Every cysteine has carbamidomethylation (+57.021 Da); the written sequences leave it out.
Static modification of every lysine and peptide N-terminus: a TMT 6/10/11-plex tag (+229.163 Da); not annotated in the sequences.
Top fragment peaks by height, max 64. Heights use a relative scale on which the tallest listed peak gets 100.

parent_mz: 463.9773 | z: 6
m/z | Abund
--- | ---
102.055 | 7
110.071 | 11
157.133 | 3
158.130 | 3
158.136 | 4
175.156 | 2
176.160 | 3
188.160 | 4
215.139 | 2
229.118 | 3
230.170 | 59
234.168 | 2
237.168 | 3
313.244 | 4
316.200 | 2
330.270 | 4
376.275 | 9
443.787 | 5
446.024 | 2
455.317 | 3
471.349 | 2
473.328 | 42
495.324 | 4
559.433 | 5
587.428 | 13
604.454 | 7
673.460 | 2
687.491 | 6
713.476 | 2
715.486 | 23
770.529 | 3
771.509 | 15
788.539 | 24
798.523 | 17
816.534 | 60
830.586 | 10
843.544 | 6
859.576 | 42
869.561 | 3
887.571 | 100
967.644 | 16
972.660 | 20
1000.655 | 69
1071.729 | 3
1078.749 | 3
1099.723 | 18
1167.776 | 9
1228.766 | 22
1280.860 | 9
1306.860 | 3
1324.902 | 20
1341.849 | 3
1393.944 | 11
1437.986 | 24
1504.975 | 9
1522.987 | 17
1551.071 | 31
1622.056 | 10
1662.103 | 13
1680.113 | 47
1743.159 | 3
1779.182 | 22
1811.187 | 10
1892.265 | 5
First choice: KQTALVELLKHKPK (almost certain)
Modified residues: only the fixed ones
Theoretical neutral mass: 2777.8233 Da
Bonds covered: 13 of 13
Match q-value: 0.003
Species: Bos taurus
Measured neutral mass: 2777.820 Da
Marked peaks:
102.06	imm. E
110.07	imm. H
229.12	internal-VE
230.17	tag ion
237.17	y2 2+
376.28	y1
455.32	y2-H2O
471.35	internal-LK
473.33	y2
495.32	internal-KH
559.43	a1
587.43	b1
687.49	a2
713.48	internal-ELLK
715.49	b2
788.54	a3
798.52	b3-H2O
816.53	b3
830.59	y3
859.58	a4
869.56	b4-H2O
887.57	b4
967.64	y4
972.66	a5
1000.66	b5
1071.73	a6
1099.72	b6
1228.77	b7
1324.90	y5
1341.85	b8
1437.99	y6
1551.07	y7
1662.10	y8-H2O
1680.11	y8
1779.18	y9
1892.27	y10

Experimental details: The sample analysed here came from Homo sapiens. Conditions of this sample: strain: SPC2 induced pluripotent stem cell line; material: iPSC-derived alveolar epithelial type 2 cells; time: day 113 of differentiation; medium: CK+DCI medium, 3D Matrigel alveolospheres. The protease here was trypsin. Instrument of acquisition: Q Exactive HF-X. These are deconvoluted peaks, so an ion of higher charge, the precursor included, can appear at its 1+ m/z.